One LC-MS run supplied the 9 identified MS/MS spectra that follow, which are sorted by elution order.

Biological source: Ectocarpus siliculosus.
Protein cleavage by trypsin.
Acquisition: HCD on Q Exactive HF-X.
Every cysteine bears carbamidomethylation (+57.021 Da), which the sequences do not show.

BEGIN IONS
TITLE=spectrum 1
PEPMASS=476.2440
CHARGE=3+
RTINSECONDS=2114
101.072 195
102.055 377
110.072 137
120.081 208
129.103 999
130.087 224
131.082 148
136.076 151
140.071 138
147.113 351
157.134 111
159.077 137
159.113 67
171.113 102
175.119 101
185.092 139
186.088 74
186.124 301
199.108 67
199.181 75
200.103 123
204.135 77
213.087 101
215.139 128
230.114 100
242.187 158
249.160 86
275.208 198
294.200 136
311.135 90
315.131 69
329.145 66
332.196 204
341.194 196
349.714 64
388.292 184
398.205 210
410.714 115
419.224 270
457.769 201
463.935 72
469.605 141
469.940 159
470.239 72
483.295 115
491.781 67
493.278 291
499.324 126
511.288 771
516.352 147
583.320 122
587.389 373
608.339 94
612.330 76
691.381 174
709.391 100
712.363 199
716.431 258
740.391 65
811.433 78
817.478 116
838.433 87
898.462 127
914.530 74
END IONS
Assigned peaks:
ion	m/z
y1 +K	147.113
y2 +G	204.135
y3 +H	341.194
y4 +E	470.239
y5 +I	583.320
y6 +E	712.363
y7 +V	811.433
y8 +S	898.462
b2 +TG	159.077
y1-H2O	129.103
y1-NH3	130.087
y2-H2O	186.124
a2	131.082
imm Q	101.072
imm E	102.055
imm H	110.072
Assignment: TGQEISVEIEHGK
Match probability: 0.99
Other candidates: none found
Calculated monoisotopic mass: 1425.7100 Da; Intensity explained: 35%; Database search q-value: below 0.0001; Protein match: Pyruvate carboxylase (PYC, D8LCR8)

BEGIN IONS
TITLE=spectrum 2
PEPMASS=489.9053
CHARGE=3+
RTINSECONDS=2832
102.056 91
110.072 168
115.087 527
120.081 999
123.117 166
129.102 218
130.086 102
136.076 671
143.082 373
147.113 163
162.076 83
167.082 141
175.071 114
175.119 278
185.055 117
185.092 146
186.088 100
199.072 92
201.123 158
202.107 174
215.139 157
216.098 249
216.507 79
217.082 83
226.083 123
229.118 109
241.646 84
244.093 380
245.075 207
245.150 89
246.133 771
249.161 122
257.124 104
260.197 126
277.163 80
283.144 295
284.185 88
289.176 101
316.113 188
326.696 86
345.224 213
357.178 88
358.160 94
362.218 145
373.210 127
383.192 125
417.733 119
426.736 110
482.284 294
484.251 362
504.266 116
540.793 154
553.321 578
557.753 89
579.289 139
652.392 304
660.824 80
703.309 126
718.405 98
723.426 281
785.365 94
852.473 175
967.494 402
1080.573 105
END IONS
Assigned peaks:
ion	m/z
y4	373.210
y10++	579.289
y11++ +Y	660.824
a2	283.144
imm E	102.056
imm H	110.072
imm F	120.081
imm Y	136.076
Assignment: FYTNFERHPSLG
Match probability: 0.90
Other candidates: none found
Calculated monoisotopic mass: 1466.6943 Da; Intensity explained: 20%; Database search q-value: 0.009; Protein match: Rieske (2Fe-2S) domain-containing protein (Esi_0120_0020, D7FIF7)

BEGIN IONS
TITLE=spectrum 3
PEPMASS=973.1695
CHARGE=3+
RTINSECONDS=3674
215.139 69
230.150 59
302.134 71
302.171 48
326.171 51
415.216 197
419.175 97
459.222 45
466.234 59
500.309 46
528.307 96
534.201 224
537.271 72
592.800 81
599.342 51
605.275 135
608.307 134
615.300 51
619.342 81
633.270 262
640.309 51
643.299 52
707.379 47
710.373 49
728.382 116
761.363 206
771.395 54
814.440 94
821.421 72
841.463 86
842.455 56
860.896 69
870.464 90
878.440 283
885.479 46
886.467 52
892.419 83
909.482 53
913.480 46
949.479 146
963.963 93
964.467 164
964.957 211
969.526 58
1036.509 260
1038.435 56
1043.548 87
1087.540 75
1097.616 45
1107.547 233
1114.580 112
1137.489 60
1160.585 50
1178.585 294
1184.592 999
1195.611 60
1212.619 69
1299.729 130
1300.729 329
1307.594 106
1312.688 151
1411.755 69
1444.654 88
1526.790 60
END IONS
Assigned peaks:
ion	m/z
y4	466.234
y5 +A	537.271
y6 +A	608.307
y7 +V	707.379
y8 +N	821.421
y9 +G	878.440
y10 +A	949.479
y11 +S	1036.509
y12 +A	1107.547
y13 +A	1178.585
y25++	1195.611
b2 +LT	215.139
b4 +EA	415.216
b5 +I	528.307
b6 +A	599.342
b7 +E	728.382
b8 +L	841.463
b9 +Q	969.526
b10 +K	1097.616
b17++	870.464
y2-H2O	230.150
y3-NH3	302.171
y9-CH4SO	814.440
y10-CH4SO	885.479
y12-CH4SO	1043.548
y13-CH4SO	1114.580
b3-H2O	326.171
b7-H2O	710.373
a5	500.309
internal TEA	302.134
Assignment: LTEAIAELQKPSSASNVAASAGNVAAM[Oxidation]ATK
Match probability: 0.99
Other candidates: none found
Calculated monoisotopic mass: 2916.4863 Da; Intensity explained: 42%; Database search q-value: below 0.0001; Protein match: DUF4139 domain-containing protein (Esi_0069_0070, D8LRN7)

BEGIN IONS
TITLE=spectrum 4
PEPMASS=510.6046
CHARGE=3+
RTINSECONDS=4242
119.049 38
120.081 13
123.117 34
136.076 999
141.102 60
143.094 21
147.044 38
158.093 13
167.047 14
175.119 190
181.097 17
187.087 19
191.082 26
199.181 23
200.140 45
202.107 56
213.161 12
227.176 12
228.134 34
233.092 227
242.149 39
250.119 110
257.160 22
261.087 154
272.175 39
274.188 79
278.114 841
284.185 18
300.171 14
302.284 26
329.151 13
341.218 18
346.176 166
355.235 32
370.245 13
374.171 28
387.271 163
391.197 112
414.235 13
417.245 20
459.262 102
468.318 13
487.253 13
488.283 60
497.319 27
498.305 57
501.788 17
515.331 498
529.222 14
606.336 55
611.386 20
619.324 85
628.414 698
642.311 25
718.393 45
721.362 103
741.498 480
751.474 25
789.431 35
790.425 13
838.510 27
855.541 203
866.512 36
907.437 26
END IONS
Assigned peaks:
ion	m/z
y1 +R	175.119
y3 +LE	417.245
y4 +A	488.283
y5 +M	619.324
y6 +V	718.393
y7 +A	789.431
b7	642.311
y1-NH3	158.093
Assignment: IAEEAGAVAVMALER
Match probability: 0.90
Other candidates: none found
Calculated monoisotopic mass: 1528.7919 Da; Intensity explained: 7%; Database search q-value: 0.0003; Protein match: pyridoxal 5'-phosphate synthase (glutamine hydrolyzing) (Esi_0185_0038, D7FP46)
Probably mixed in: YNILQLVR, 2+, precursor 509.81. Ions: y2 274.188, b2 278.114, y3 387.271, b3 391.197, y4 515.331, y5 628.414, y6 741.498, y7 855.541

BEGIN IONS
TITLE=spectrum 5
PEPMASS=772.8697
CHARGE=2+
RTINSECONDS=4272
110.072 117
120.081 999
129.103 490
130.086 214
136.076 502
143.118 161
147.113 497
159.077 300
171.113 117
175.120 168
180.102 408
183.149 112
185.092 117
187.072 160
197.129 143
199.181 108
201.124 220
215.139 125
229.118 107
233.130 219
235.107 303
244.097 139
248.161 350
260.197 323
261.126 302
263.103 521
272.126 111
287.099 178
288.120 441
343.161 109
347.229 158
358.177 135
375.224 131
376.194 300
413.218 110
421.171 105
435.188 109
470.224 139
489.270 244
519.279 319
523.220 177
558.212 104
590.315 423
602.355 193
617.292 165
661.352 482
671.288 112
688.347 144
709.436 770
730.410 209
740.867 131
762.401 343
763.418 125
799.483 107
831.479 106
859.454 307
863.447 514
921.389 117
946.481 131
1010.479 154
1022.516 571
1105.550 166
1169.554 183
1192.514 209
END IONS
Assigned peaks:
ion	m/z
y1 +K	147.113
y2 +L	260.197
y3 +D	375.224
y4 +N	489.270
y5 +L	602.355
y6 +Q	730.410
y7 +E	859.454
y8 +Y	1022.516
y9 +M[Oxidation]	1169.554
b2 +FD	263.103
b4 +LM[Oxidation]	523.220
y1-H2O	129.103
y1-NH3	130.086
y9-CH4SO	1105.550
b3-H2O	358.177
a2	235.107
p-CH4SO++	740.867
internal LND	343.161
internal YEQ	421.171
imm F	120.081
imm Y	136.076
Assignment: FDLM[Oxidation]YEQLNDLK
Match probability: 0.99
Other candidates: none found
Calculated monoisotopic mass: 1543.7228 Da; Intensity explained: 41%; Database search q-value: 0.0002; Protein match: Phosphoribulokinase (PRK, D8LBI0)
Probably mixed in: TGEFSLGGGDVGDLM[Oxidation]TTAAGDVTK, 3+, precursor 772.36. Ions: b2 159.077, y2 248.161, b3 288.120, y3 347.229, b4 435.188, y5 519.279, y6 590.315, y7 661.352, y8 762.401, y9 863.447, y10 1010.479, b13 1192.514

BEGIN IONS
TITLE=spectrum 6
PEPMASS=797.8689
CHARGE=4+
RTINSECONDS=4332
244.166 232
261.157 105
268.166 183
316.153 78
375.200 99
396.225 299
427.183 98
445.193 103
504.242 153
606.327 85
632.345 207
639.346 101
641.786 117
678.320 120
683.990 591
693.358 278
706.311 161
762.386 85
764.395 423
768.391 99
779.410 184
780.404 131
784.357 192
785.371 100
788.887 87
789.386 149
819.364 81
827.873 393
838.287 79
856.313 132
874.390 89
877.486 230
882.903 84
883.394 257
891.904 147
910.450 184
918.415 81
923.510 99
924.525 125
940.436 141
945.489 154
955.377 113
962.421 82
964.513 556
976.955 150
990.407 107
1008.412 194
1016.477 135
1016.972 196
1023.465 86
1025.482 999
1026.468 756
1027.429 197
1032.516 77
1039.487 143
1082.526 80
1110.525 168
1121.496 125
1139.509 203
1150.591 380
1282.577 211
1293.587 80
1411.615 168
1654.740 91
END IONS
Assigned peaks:
ion	m/z
y2 +NK	261.157
y3 +N	375.200
y4 +E	504.242
y5 +K	632.345
y6 +F	779.410
y7 +M	910.450
y8 +E	1039.487
y9 +A	1110.525
y11 +GD	1282.577
y11++	641.786
y12 +E	1411.615
y12++	706.311
y14++ +GV	784.357
y15 +S	1654.740
y15++	827.873
y16++ +Q	891.904
y18++ +GL	976.955
y19++ +P	1025.482
y19+++	683.990
b9	856.313
b10 +V	955.377
b12 +AL	1139.509
b14 +PG	1293.587
y6-NH3	762.386
y15-NH3++	819.364
y16-H2O++	882.903
y16-NH3++	883.394
y19-H2O++	1016.477
y19-NH3++	1016.972
b11-CH4SO	962.421
b11-H2O	1008.412
b12-H2O	1121.496
internal LPG	268.166
internal PGLQ	396.225
Assignment: GGSTGYDM[Oxidation]AVALPGLQSGVEGDAEMFKENNK
Match probability: 0.99
Other candidates: none found
Calculated monoisotopic mass: 3187.4438 Da; Intensity explained: 56%; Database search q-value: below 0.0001; Protein match: Manganese stabilising protein (PsbO, D8LG03)

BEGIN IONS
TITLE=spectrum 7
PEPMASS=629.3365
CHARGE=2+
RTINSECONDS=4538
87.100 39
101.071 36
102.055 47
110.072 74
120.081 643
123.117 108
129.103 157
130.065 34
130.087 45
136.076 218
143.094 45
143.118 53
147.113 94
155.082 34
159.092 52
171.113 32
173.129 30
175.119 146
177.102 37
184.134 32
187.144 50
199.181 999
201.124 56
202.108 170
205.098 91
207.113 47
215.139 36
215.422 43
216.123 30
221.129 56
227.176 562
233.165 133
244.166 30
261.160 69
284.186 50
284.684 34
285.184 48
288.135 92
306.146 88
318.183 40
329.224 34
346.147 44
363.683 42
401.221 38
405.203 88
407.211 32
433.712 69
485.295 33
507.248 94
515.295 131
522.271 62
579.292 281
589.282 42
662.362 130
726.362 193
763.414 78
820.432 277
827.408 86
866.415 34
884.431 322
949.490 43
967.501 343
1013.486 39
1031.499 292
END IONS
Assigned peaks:
ion	m/z
y1 +R	175.119
y4 +SLM[Oxidation]	522.271
y5 +G	579.292
y6 +F	726.362
y6++	363.683
y7 +T	827.408
y8 +G	884.431
y9 +F	1031.499
b2 +LL	227.176
y5-CH4SO	515.295
y6-CH4SO	662.362
y7-CH4SO	763.414
y7-H2O++	405.203
y8-CH4SO	820.432
y8-H2O	866.415
y8-H2O++	433.712
y9-CH4SO	967.501
y9-H2O	1013.486
y9-H2O++	507.248
a2	199.181
internal SL-CO	173.129
internal FG-CO	177.102
internal SL	201.124
internal FG	205.098
internal LF-CO	233.165
internal LF	261.160
internal FGT-H2O	288.135
internal FGT	306.146
internal LFG	318.183
imm F	120.081
Assignment: LLFGTFGSLM[Oxidation]R
Match probability: 0.99
Other candidates: none found
Calculated monoisotopic mass: 1256.6587 Da; Intensity explained: 74%; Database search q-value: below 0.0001; Protein match: Geranylgeranyl diphosphate reductase, chloroplastic (GGR, D7FRX5)

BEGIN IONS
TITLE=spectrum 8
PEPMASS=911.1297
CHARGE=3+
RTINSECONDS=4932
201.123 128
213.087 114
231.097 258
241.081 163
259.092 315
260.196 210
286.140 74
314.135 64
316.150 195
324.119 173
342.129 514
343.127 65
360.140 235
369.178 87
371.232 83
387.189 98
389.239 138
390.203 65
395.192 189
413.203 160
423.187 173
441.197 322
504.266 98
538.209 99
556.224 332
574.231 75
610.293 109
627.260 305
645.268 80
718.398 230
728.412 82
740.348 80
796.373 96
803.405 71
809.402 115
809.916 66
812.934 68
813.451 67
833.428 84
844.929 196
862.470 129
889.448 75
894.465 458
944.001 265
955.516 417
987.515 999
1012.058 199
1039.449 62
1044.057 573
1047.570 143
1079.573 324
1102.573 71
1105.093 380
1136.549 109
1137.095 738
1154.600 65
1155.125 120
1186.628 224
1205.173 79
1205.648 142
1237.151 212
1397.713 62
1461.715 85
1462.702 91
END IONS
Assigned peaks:
ion	m/z
y2 +LK	260.196
y3 +E	389.239
y4 +D	504.266
y6 +TL	718.398
y7 +D	833.428
y10 +GM[Oxidation]V	1136.549
y13 +PVE	1461.715
y15++ +AR	844.929
y16++ +V	894.465
y17++ +V	944.001
y18++ +S	987.515
y19++ +L	1044.057
y20++ +A	1079.573
y21++ +D	1137.095
y22++ +V	1186.628
y23++ +T	1237.151
b2 +EE	259.092
b3 +T	360.140
b5 +VD	574.231
b6 +A	645.268
y3-H2O	371.232
y13-CH4SO	1397.713
y15-CH4SO++	812.934
y16-CH4SO++	862.470
y18-CH4SO++	955.516
y19-CH4SO++	1012.058
y20-CH4SO++	1047.570
y21-CH4SO++	1105.093
b2-H2O	241.081
b3-H2O	342.129
b4-H2O	441.197
b5-H2O	556.224
b6-H2O	627.260
b7-H2O	740.348
a2	231.097
internal TV	201.123
internal VDA	286.140
internal TVD	316.150
internal TVDA	387.189
Assignment: EETVDALSVVARPVEGM[Oxidation]VDTLDELK
Match probability: 0.99
Other candidates: none found
Calculated monoisotopic mass: 2730.3633 Da; Intensity explained: 79%; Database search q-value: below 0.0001; Protein match: Haloacid dehalogenase-like hydrolase (Esi_0080_0016, D7G792)

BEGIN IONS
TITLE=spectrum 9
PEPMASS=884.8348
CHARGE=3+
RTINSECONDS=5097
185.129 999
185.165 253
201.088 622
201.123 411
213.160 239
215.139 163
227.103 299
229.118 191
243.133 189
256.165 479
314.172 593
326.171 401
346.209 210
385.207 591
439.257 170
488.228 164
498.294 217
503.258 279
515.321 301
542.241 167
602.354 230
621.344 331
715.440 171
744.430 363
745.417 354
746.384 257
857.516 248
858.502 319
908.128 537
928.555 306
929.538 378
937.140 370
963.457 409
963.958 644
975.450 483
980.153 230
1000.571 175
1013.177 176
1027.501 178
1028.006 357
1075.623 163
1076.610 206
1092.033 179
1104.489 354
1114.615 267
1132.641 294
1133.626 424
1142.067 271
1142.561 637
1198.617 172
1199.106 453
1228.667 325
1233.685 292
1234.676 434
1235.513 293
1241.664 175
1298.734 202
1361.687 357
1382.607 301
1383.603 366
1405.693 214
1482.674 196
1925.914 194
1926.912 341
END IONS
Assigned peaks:
ion	m/z
y5	515.321
y6 +S	602.354
y7 +L	715.440
y10 +GDI	1000.571
y11 +N	1114.615
y13 +AL	1298.734
b11++	621.344
y4-NH3++	201.123
y5-NH3	498.294
b10-H2O	1076.610
Assignment: LRLQNVAQGNFIALNGDILSPLASK
Match probability: 0.90
Other candidates: none found
Calculated monoisotopic mass: 2651.4759 Da; Intensity explained: 12%; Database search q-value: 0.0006; Protein match: Uncharacterized protein ycf54 (ycf54, D1J778)
Probably mixed in: ALAELVESPEVITQKPSFIVFMEGGDKDEQAR, 4+, precursor 884.20. Ions: b2 185.129, b3 256.165, b4 385.207, y4 503.258, y6 746.384, y9 975.450, y10 1104.489, y12 1382.607, y17 1925.914